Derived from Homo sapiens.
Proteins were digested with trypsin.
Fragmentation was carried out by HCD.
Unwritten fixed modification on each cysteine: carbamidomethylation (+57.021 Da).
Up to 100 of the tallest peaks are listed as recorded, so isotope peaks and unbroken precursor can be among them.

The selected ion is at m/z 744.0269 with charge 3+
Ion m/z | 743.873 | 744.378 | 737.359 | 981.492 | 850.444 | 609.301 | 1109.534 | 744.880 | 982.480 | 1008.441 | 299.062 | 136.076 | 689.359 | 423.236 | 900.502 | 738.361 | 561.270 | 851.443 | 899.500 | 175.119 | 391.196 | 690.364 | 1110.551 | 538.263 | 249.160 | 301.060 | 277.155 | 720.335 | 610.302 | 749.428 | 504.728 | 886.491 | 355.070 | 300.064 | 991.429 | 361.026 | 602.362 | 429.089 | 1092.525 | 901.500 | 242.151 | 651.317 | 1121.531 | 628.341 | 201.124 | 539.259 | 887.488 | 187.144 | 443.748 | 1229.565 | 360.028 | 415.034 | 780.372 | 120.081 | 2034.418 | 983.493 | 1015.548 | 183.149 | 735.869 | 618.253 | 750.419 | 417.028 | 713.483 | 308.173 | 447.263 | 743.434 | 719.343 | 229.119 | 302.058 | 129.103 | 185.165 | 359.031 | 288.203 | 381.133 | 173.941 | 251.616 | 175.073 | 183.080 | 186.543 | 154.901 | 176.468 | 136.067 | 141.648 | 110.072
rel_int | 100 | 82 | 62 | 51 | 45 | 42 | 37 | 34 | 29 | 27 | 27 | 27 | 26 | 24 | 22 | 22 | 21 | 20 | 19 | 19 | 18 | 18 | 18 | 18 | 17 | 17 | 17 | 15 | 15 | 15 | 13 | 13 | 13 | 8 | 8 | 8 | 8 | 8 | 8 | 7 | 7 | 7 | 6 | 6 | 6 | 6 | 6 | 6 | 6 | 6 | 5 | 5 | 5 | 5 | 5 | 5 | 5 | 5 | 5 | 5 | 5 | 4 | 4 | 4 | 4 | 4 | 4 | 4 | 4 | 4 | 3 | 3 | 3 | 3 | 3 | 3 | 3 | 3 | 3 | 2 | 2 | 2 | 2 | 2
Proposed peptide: YLNLM[+15.9949]ENNIQMIQADTFR, 0.99
Modifications: oxidation on M5 | Intensity explained: 44% | Protein: Leucine-rich repeat-containing protein 4 (LRRC4, Q9HBW1) | Residues: 79-96 | Stretches of unproven order: Y1-L2, L4-M5, E6-N8, T16-F17
Ion assignments: Imm-F 120.081 | Imm-Y 136.076 | y1 175.119 | int. IQ 242.151 | a2 249.160 | b2 277.155 | b3 391.196 | y3 423.236 | y4 538.263 | y5 609.301 | y5 isotope 610.302 | b5 651.317 | y6-H2O 719.343 | y6-NH3 720.335 | y6 737.359 | y6 isotope 738.361 | y7 850.444 | y7 isotope 851.443 | y8 981.492 | b8-NH3 991.429 | b8 1008.441 | y9-NH3 1092.525 | y9 1109.534 | b9 1121.531